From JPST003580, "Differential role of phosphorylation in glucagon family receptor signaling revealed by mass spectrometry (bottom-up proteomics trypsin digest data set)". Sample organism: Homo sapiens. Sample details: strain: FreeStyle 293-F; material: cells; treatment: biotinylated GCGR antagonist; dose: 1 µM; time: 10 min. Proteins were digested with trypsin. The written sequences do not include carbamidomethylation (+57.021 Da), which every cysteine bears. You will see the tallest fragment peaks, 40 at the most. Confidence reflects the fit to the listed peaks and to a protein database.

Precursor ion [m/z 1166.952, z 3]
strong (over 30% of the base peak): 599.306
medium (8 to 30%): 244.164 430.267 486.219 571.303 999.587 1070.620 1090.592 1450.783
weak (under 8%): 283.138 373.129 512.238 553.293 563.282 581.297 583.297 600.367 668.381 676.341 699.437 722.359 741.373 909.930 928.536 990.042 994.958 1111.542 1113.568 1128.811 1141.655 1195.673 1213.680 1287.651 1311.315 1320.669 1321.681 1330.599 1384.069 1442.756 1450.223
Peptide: GGEELLPPESTPIPANLSQNLEAAAATQVAVSVPK (90%)
Theoretical neutral mass: 3497.8253 Da; Explained intensity: 68%; Protein match: Eukaryotic translation initiation factor 4 gamma 1 (EIF4G1, Q04637); Residues: 479-513; Species: Homo sapiens
Annotation: y2 at 244.164, y4 at 430.267, y6 at 600.367, y7 at 699.437, y9 at 928.536, y10 at 999.587, y11 at 1070.620, y12 at 1141.655, y29^2 at 1450.783, b4 at 373.129, b5 at 486.219, b6 at 599.306, b13 at 1320.669, y13-NH3 at 1195.673, b6-H2O at 581.297, int. PAN at 283.138, int. PPEST at 512.238, b13 M+1 at 1321.681